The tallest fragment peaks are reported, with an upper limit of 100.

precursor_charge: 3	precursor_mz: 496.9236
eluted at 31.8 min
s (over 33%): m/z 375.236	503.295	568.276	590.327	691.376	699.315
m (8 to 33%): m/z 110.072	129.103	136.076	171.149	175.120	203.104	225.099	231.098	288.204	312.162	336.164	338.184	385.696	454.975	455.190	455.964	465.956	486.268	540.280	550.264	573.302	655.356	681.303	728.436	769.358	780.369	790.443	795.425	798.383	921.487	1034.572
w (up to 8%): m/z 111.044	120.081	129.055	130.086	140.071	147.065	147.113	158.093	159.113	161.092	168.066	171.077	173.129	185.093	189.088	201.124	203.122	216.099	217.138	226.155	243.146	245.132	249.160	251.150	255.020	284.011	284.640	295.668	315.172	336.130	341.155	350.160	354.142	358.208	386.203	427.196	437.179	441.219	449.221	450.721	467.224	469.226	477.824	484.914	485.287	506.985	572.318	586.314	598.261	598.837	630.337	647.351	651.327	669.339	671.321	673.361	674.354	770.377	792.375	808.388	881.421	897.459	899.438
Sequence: TESHLMVTSQSLR
Posterior probability: 99%
Formula: C61H105N19O22S
Calculated mass: 1487.7402 Da
Error: +5.9 ppm
Protein match: DCC-interacting protein 13-beta (APPL2, Q8NEU8)
Protein positions: 533-545
Protein's organism: Homo sapiens
Measured neutral mass: 1487.749 Da
Order taken from the database: T1-E2
Assignments: 110.072 Imm-H; 158.093 y1-NH3; 161.092 internal TS-CO; 171.077 internal TS-H2O; 173.129 internal VT-CO; 175.120 y1; 189.088 internal TS; 201.124 internal VT; 203.104 a2; 216.099 internal SQ; 217.138 internal LM-CO; 225.099 internal SH; 231.098 b2; 243.146 y4-H2O++; 245.132 internal LM; 251.150 internal HL; 284.640 b5++; 288.204 y2; 295.668 y5++; 336.130 internal ESH-H2O; 338.184 internal SHL; 341.155 b6-H2O++; 350.160 b6++; 354.142 internal ESH; 358.208 y3-NH3; 375.236 y3; 427.196 a4; 437.179 b4-H2O; 441.219 b8-H2O++; 455.190 b4; 467.224 internal ESHL; 469.226 internal SHLM; 485.287 y4-H2O; 486.268 y4-NH3; 503.295 y4; 540.280 a5; 550.264 b5-H2O; 568.276 b5; 572.318 y5-H2O; 573.302 y5-NH3; 586.314 y10++; 590.327 y5; 671.321 a6; 673.361 y6-H2O; 674.354 y6-NH3; 681.303 b6-H2O; 691.376 y6; 699.315 b6; 780.369 b7-H2O; 790.443 y7; 798.383 b7; 881.421 b8-H2O; 899.438 b8; 921.487 y8; 1034.572 y9

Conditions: Sample: Homo sapiens. Dissociation method: HCD.